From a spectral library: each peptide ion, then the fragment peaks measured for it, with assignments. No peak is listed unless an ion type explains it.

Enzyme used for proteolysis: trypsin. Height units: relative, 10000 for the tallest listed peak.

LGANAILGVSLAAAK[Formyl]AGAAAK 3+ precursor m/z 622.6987
147.113;2215 y1
201.123;1700 y2-NH3
218.151;1435 y2
289.188;1897 y3
356.193;1090 b4
360.226;1147 y4
410.201;1488 b5-NH3
417.245;4158 y5
427.226;3988 b5
488.285;6679 y6
540.314;3729 b6
636.369;1376 b7-NH3
644.368;6278 y7
653.403;1864 b7
710.410;2712 b8
715.411;8552 y8
786.448;10000 y9
809.487;1740 b9
857.485;7173 y10
878.509;5037 b10-H2O
896.521;2512 b10
1057.605;1512 y12
Match confidence: good

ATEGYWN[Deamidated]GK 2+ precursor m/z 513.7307
102.054;5737 imm E
136.076;7892 imm Y
155.084;5942 b2-H2O
159.090;6236 imm W
187.106;3659 y2-NH3
204.134;7048 y2
284.124;1326 b3-H2O
301.150;1176 y3-H2O
319.162;10000 y3
350.134;1012 int EGY
505.240;6315 y4
668.303;2495 y5
725.324;9813 y6
836.357;3729 y7-H2O
854.366;6721 y7
955.422;1100 y8
Match confidence: firm

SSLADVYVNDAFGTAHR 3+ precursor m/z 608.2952
110.071;1049 imm H
120.081;3440 imm F
136.076;7144 imm Y
173.130;2505 int SL-CO
201.122;1476 int SL
270.146;3721 b3-H2O
286.142;2231 int ADV
288.156;1072 b3
300.157;1890 int LAD
378.166;1138 int DVY
449.202;878 int ADVY
484.263;848 y4
541.285;5381 y5
688.352;5654 y6
759.391;5347 y7
874.418;3196 y8
971.437;1525 y9-NH3
988.460;10000 y9
1070.493;781 y10-NH3
1087.528;5171 y10
1233.571;792 y11-NH3
1250.588;2472 y11
Match confidence: firm

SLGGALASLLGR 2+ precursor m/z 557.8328
112.086;121 imm R-NH3
157.132;324 int AL-CO
173.128;7056 a2
175.117;316 y1
185.130;594 int AL
201.126;1765 b2
240.135;139 b3-H2O
258.145;410 b3
297.160;315 b4-H2O
299.172;240 int LGGA
315.168;252 b4
328.195;178 y3-NH3
345.224;311 y3
368.195;646 b5-H2O
386.203;357 b5
545.341;1827 y5
616.378;3677 y6
729.462;3115 y7
800.499;1071 y8
857.516;1689 y9
914.543;10000 y10
Match confidence: firm